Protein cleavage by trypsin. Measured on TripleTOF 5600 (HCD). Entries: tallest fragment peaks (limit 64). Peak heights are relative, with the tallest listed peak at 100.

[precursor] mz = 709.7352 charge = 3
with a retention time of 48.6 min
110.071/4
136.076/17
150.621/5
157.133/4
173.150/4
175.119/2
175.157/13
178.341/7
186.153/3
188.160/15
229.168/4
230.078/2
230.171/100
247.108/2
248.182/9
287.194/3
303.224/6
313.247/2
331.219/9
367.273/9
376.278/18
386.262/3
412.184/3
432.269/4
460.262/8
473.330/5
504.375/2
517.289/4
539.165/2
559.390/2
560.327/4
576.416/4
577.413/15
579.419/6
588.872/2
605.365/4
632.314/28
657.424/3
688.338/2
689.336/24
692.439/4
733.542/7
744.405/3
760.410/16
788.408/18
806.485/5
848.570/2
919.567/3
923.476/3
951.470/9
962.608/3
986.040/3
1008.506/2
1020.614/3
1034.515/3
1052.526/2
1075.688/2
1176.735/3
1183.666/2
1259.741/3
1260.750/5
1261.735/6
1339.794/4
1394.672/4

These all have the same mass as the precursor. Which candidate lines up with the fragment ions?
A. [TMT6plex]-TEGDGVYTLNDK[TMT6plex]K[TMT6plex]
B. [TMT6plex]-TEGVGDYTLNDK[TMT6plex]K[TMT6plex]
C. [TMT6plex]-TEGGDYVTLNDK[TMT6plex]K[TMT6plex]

Result: A, [TMT6plex]-TEGDGVYTLNDK[TMT6plex]K[TMT6plex]. How many b and y ions does each candidate match? 18 for A, 16 for B and 15 for C.

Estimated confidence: confident, 99%
Peak labels: 376.28 [y1], 733.54 [y2], 367.27 [y2 2+], 848.57 [y3], 962.61 [y4], 1075.69 [y5], 1176.74 [y6], 588.87 [y6 2+], 1339.79 [y7], 331.22 [b1], 460.26 [b2], 517.29 [b3], 632.31 [b4], 689.34 [b5], 788.41 [b6], 951.47 [b7], 1052.53 [b8], 1394.67 [b11], 1034.52 [b8-H2O], 303.22 [a1], 432.27 [a2], 760.41 [a6], 923.48 [a7], 230.08 [GDG internal], 136.08 [Y immonium], 230.17 [tag ion]